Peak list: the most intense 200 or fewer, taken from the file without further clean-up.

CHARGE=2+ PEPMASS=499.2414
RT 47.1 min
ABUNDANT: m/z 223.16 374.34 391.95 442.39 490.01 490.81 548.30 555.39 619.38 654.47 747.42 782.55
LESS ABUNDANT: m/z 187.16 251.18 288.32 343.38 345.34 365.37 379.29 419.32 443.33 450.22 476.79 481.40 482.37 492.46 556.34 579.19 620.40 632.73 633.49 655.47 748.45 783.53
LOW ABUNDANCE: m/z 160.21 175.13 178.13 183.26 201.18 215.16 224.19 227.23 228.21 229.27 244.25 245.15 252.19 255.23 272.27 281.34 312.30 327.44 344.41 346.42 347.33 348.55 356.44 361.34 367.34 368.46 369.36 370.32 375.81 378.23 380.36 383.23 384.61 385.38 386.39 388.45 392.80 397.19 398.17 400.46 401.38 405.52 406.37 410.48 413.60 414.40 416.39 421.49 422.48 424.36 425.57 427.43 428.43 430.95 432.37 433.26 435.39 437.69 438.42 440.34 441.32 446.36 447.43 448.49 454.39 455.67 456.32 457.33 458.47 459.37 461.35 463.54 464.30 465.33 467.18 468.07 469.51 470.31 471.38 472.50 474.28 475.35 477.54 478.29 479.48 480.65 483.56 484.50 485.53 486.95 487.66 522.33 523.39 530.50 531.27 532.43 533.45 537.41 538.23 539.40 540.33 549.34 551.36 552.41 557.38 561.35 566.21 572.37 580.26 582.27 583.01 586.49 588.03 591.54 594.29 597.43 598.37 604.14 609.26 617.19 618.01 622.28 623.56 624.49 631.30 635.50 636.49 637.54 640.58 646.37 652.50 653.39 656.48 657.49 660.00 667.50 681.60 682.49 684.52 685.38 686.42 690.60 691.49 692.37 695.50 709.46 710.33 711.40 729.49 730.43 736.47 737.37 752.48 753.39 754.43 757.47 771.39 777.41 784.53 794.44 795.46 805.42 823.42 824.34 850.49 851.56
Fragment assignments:
175.13,y1
288.32,y2
419.32,y3
548.30,y4
619.38,y5
747.42,y6
374.34,y6 2+
251.18,b2
379.29,b3
450.22,b4
579.19,b5
710.33,b6
823.42,b7
365.37,y6-H2O 2+
805.42,b7-H2O
223.16,a2
490.01,parent-H2O 2+
380.36,b3 13C
549.34,y4 13C
580.26,b5 13C
620.40,y5 13C
711.40,b6 13C
748.45,y6 13C
824.34,b7 13C
Leading candidate: SYQAEMLR, 99%
Mods: none; Formula: C42H68N12O14S; Monoisotopic mass: 996.4699 Da; Precursor error: -1.6 ppm; Share of listed intensity explained: 40%; Cleavages seen: 6 of 7; Organism: Magallana gigas; Precursor neutral mass: 996.468 Da

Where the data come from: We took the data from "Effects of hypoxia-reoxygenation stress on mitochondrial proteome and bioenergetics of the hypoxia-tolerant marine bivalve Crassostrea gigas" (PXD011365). Organism of origin: Magallana gigas. Experimental condition: material: gill mitochondria; extract: phosphoprotein-enriched mitochondrial proteins. Peptides were produced with trypsin as the protease. Fragmentation by CID. Fragment m/z values are accurate only to about 0.5.